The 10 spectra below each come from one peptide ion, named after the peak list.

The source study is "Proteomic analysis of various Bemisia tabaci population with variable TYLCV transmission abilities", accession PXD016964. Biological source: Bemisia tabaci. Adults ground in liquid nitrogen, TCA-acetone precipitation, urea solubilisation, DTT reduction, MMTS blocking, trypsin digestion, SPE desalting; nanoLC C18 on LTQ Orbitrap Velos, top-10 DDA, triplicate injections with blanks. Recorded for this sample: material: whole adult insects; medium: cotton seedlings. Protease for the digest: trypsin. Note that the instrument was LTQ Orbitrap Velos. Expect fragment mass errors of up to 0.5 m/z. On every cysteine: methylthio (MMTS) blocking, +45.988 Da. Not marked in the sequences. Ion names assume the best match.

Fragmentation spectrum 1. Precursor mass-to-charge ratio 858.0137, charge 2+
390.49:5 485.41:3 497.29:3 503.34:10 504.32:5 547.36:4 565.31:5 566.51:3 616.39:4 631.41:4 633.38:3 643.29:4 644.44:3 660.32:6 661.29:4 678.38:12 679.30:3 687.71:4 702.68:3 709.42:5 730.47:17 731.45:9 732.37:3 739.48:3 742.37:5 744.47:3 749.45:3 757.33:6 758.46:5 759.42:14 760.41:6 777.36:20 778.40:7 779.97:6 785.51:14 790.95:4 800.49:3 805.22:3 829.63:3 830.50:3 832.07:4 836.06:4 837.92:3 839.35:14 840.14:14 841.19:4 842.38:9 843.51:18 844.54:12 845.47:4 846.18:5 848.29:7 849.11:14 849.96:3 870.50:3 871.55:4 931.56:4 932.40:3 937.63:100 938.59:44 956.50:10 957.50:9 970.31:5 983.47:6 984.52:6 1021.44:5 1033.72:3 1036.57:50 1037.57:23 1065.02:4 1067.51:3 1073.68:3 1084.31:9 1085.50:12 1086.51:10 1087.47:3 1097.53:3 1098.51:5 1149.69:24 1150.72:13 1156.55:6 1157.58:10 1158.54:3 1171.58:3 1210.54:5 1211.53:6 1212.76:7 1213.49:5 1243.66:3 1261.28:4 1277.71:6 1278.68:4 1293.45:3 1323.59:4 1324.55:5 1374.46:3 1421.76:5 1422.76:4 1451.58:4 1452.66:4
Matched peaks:
ion	m/z
y9	937.63
y10	1036.57
y11	1149.69
y12	1277.71
y14	1421.76
b5	565.31
b6	678.38
b7	777.36
b11	1171.58
b6-H2O	660.32
b7-H2O	759.42
b6 isotope	679.30
b7 isotope	778.40
y9 isotope	938.59
y10 isotope	1037.57
y11 isotope	1150.72
y12 isotope	1278.68
y14 isotope	1422.76
Ranked matches:
  YEGSQIVPALLIVALK at M+1 [highly likely, 90%]

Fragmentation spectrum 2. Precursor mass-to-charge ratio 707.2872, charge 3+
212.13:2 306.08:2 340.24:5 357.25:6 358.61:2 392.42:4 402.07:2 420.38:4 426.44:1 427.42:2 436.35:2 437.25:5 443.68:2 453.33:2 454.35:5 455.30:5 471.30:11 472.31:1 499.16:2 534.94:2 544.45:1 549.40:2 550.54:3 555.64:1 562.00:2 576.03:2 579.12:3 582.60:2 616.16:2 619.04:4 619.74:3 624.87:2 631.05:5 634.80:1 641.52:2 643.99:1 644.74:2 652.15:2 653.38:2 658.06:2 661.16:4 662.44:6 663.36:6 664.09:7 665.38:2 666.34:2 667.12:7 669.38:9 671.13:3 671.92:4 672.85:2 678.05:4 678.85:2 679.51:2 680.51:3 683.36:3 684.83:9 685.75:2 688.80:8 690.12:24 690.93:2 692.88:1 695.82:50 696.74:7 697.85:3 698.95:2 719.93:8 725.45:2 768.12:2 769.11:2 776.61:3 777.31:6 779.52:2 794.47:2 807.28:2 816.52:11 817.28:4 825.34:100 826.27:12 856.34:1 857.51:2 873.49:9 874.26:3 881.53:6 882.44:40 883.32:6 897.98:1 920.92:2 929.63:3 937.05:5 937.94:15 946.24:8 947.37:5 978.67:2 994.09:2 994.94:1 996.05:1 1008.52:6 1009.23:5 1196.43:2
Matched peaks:
ion	m/z
y4	455.30
y8	881.53
y13++	719.93
y15++	825.34
y17++	946.24
y18+++	669.38
b3	357.25
b4	471.30
y4-H2O	437.25
y15-H2O++	816.52
b4-NH3	454.35
b6-NH3	665.38
b4 isotope	472.31
Ranked matches:
  NNQNPNNSNQNSDSHPHSN(deam) [highly likely, 95%]

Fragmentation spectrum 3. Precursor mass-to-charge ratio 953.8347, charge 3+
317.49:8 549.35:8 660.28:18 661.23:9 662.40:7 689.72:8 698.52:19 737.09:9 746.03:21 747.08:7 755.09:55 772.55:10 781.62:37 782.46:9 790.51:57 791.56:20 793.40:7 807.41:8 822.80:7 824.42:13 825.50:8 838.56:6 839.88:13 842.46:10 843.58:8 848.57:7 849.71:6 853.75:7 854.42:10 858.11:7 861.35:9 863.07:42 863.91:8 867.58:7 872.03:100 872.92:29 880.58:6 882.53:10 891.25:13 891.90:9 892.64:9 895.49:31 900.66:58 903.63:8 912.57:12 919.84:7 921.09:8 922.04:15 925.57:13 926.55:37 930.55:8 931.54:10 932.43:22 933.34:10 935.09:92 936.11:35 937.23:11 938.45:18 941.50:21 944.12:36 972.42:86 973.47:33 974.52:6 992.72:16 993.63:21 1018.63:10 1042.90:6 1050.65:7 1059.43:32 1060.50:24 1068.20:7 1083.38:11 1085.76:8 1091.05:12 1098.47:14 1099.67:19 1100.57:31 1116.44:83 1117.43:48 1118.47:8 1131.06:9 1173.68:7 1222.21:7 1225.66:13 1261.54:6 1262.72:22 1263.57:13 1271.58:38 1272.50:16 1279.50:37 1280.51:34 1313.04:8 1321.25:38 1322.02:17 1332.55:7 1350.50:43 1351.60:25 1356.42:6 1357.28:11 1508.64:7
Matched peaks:
ion	m/z
y6	660.28
y9	972.42
y10	1059.43
y11	1116.44
y12	1279.50
y13	1350.50
y22++	1173.68
b8	824.42
b13++	698.52
b14	1508.64
b14++	755.09
b15++	790.51
b16++	872.03
b17++	900.66
b18++	944.12
b20++	1042.90
b23++	1222.21
b24++	1271.58
b25++	1321.25
b26++	1356.42
y11-H2O	1098.47
y12-H2O	1261.54
y13-H2O	1332.55
b21-H2O++	1091.05
b24-H2O++	1262.72
y6 isotope	661.23
b8 isotope	825.50
y9 isotope	973.47
y10 isotope	1060.50
y11 isotope	1117.43
y12 isotope	1280.51
y13 isotope	1351.60
Ranked matches:
  ATSPRPLTPM(ox)AQQIAYGSPTNPFVVAK at M+1 [highly likely, 90%]
  ATSPRPLTPM(ox)AQQIAYGSPTN(deam)PFVVAK [less likely, 5%]

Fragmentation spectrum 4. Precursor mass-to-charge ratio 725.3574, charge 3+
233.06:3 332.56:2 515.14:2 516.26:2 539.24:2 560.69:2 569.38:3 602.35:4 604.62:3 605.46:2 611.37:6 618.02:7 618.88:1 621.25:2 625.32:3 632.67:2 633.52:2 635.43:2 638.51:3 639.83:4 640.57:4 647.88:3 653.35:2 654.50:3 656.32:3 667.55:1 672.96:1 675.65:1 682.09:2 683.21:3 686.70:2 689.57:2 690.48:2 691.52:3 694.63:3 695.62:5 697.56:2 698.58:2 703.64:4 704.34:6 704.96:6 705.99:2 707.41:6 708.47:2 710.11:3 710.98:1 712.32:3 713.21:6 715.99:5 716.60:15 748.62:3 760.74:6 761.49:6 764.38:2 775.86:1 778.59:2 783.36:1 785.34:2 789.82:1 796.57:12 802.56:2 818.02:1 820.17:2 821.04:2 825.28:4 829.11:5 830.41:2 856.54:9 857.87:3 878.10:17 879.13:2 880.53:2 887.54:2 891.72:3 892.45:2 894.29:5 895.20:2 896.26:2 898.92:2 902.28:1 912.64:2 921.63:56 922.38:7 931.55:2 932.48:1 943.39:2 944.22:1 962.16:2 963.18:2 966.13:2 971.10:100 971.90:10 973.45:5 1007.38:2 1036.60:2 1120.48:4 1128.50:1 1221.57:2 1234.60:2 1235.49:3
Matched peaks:
ion	m/z
y5	638.51
y9++	569.38
y14++	796.57
y15++	878.10
y16++	921.63
y17++	971.10
b2	233.06
y5-NH3	621.25
Ranked matches:
  TMVSYALQAAQDQKFESQK at M+1 [almost certain, 98%]

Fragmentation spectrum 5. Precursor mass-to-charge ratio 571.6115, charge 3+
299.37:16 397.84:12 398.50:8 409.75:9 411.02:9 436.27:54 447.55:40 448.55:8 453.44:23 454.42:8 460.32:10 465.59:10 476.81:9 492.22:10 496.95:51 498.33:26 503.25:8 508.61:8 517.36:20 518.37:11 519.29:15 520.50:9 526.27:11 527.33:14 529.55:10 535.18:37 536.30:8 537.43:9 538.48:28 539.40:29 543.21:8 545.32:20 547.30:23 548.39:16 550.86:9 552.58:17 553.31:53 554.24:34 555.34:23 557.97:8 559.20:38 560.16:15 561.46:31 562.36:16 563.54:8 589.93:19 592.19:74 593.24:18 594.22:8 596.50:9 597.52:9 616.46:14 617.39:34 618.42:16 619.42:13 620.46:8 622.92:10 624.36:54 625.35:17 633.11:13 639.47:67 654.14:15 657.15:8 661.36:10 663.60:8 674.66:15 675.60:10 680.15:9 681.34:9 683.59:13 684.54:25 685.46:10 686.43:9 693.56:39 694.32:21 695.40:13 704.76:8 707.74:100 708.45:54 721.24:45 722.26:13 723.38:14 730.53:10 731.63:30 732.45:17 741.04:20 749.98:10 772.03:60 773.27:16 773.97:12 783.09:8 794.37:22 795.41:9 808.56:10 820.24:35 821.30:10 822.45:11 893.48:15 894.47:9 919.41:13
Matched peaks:
ion	m/z
y3	436.27
y4	535.18
y5	592.19
y6	721.24
y7	820.24
y8	919.41
y8++	460.32
y10++	545.32
y15++	772.03
b7	624.36
b9	794.37
b9++	397.84
b10	893.48
b10++	447.55
b11++	496.95
b12++	561.46
b13++	589.93
b14++	639.47
b15++ or y14++	707.74
y5 isotope	593.24
b7 isotope	625.35
y6 isotope	722.26
b9 isotope	795.41
y7 isotope	821.30
b10 isotope	894.47
Ranked matches:
  AVEPAGVAVVVEGVHMC [almost certain, 99%]

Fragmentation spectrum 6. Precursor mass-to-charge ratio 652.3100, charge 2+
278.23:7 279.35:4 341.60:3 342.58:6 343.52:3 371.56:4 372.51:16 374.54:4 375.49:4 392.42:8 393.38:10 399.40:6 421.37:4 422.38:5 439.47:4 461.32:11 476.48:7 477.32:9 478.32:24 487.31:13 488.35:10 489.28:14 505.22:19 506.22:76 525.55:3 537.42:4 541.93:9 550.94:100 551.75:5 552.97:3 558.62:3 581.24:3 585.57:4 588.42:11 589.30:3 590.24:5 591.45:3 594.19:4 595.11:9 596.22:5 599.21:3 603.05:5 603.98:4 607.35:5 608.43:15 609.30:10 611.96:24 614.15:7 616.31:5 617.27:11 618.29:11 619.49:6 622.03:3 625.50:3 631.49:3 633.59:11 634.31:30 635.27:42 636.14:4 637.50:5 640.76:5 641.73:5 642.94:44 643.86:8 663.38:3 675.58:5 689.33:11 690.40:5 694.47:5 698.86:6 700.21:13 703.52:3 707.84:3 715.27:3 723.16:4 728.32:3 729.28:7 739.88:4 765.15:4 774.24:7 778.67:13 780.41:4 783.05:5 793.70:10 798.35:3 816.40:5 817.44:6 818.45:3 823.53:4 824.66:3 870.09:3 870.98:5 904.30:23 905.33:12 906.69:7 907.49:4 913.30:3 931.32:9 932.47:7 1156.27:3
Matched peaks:
ion	m/z
y3	372.51
y4	487.31
y5	588.42
y6	689.33
y7	817.44
y8	904.30
y10++	550.94
b7	715.27
b8	816.40
b9	931.32
y10-H2O++	541.93
b8-H2O	798.35
precursor-H2O++	642.94
y5 isotope	589.30
y6 isotope	690.40
y7 isotope	818.45
y8 isotope	905.33
b9 isotope	932.47
Ranked matches:
  DSPVSQTTDPQK at M+1 [almost certain, 99%]

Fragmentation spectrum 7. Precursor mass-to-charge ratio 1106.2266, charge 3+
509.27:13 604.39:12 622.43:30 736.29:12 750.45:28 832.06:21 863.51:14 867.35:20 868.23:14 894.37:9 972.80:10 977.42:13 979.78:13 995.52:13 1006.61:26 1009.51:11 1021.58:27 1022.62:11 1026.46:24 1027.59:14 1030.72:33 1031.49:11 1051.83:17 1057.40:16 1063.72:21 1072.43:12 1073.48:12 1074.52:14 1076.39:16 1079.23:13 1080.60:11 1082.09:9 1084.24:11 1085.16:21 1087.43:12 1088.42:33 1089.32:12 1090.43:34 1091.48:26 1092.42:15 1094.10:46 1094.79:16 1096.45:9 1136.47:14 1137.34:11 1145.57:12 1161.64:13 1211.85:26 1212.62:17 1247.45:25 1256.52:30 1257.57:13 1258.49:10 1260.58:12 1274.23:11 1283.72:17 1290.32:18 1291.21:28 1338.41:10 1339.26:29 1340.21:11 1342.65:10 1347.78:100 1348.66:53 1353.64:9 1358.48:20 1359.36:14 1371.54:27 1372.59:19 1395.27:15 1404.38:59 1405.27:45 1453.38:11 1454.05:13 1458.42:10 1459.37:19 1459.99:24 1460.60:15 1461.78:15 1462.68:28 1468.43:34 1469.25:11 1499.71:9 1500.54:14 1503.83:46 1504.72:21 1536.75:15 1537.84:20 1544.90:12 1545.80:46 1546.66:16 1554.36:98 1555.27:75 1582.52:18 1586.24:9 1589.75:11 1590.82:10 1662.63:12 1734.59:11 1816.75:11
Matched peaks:
ion	m/z
y6	750.45
y7	863.51
y8	1026.46
y10	1256.52
y11	1371.54
y12	1499.71
y14++	867.35
y16++	1006.61
y20++	1211.85
y21++	1247.45
y24++	1404.38
y25++	1468.43
y26++	1503.83
y27++	1554.36
y28++	1589.75
b5	509.27
b7	736.29
b9	894.37
b10	995.52
b19++	1030.72
b21++	1145.57
b23++	1283.72
b10-H2O	977.42
b6-H2O or y5-H2O	604.39
y5 or b6	622.43
y13++ or y21+++	832.06
y23++ or b24++	1347.78
y8 isotope	1027.59
y10 isotope	1257.57
y11 isotope	1372.59
Ranked matches:
  HATAQINSATLPVYDAYKDTEYLKNDFVK at M+1 [almost certain, 99%]

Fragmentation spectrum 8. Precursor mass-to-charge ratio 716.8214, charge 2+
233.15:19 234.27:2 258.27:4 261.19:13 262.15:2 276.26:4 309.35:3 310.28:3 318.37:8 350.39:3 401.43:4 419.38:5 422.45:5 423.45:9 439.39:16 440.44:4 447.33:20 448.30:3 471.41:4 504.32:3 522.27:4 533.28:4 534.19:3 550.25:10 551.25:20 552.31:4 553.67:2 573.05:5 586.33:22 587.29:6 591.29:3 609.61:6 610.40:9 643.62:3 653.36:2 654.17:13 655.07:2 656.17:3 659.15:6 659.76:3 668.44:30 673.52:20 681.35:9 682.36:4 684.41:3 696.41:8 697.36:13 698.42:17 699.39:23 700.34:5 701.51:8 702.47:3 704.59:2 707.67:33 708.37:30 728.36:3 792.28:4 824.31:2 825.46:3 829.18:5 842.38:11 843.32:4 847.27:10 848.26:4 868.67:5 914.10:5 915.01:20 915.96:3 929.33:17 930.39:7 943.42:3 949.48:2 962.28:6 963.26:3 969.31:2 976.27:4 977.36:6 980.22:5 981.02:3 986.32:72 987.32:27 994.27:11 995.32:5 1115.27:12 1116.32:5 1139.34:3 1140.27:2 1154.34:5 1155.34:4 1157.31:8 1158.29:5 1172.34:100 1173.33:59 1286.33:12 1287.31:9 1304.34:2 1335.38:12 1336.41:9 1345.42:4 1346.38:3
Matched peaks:
ion	m/z
y4	586.33
y6	842.38
y7	929.33
y8	986.32
y9	1115.27
y10	1172.34
y11	1335.38
y11++	668.44
b2	261.19
b6	591.29
b8	847.27
b9	994.27
b10	1157.31
b11	1286.33
y6-H2O	824.31
y8-NH3	969.31
y10-H2O	1154.34
b6-H2O	573.05
b8-H2O	829.18
b9-H2O	976.27
b9-NH3	977.36
b10-H2O	1139.34
a2	233.15
precursor-H2O++	707.67
y4 isotope	587.29
y6 isotope	843.32
b8 isotope	848.26
y7 isotope	930.39
y8 isotope	987.32
b9 isotope	995.32
y9 isotope	1116.32
b10 isotope	1158.29
y10 isotope	1173.33
b11 isotope	1287.31
y11 isotope	1336.41
Ranked matches:
  PYGEGSQQFYEK [almost certain, 99%]

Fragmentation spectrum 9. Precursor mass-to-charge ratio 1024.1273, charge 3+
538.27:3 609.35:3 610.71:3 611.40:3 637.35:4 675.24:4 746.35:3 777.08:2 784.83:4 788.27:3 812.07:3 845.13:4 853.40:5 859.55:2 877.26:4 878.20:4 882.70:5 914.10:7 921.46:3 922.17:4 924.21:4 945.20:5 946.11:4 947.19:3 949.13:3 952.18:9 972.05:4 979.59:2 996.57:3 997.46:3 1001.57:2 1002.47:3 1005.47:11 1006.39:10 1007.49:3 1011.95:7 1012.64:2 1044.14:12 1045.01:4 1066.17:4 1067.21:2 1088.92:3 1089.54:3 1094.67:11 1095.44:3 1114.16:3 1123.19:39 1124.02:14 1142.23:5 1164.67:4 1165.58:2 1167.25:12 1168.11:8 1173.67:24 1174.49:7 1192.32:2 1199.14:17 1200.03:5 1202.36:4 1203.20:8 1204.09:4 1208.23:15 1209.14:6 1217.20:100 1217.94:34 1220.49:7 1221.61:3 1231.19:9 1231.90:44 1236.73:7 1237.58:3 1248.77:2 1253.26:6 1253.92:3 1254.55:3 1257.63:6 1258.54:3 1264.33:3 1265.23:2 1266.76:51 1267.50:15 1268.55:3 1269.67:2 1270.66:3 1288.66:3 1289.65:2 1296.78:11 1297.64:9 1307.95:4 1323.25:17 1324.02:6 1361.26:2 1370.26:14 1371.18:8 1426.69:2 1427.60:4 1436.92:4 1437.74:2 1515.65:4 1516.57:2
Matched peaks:
ion	m/z
y18++	1044.14
y19++	1094.67
y20++	1123.19
y21++	1173.67
y22++	1217.20
y23++	1266.76
y24++	1323.25
b5	538.27
b6	637.35
b18++	952.18
y22-H2O++	1208.23
Ranked matches:
  CSGMLVSTGTGSTSWHYTHNQLATQTVR at M+1 [highly likely, 90%]

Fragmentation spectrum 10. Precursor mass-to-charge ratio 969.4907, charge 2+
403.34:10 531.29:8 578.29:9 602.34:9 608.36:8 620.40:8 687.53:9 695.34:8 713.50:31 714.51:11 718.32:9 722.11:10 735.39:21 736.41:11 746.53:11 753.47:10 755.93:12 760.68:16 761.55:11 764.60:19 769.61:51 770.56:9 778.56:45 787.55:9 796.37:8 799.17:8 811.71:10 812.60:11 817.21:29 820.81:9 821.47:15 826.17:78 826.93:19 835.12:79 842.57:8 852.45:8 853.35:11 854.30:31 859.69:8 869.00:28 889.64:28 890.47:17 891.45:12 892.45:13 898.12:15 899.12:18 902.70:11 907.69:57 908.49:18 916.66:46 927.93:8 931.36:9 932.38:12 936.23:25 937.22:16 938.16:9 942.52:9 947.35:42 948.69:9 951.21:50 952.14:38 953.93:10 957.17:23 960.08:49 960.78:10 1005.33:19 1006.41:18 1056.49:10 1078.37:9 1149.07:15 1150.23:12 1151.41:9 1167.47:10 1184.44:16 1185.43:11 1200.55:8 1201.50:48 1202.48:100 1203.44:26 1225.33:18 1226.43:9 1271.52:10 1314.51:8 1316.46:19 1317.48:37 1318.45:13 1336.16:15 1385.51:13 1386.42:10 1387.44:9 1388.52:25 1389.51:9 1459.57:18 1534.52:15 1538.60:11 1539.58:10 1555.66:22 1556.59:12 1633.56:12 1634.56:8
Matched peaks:
ion	m/z
y7	753.47
y8	854.30
y10	1078.37
b8	859.69
b11	1184.44
b12	1271.52
b13	1385.51
b15	1555.66
b15++	778.56
b16++	835.12
b17++	916.66
y7-H2O	735.39
b7-NH3	695.34
b8-NH3	842.57
precursor-H2O++	960.08
y7-H2O isotope	736.41
b11 isotope	1185.43
b13 isotope	1386.42
b15 isotope	1556.59
Ranked matches:
  QAAQTLVFHSTSNGLIYS at M+1 [almost certain, 98%]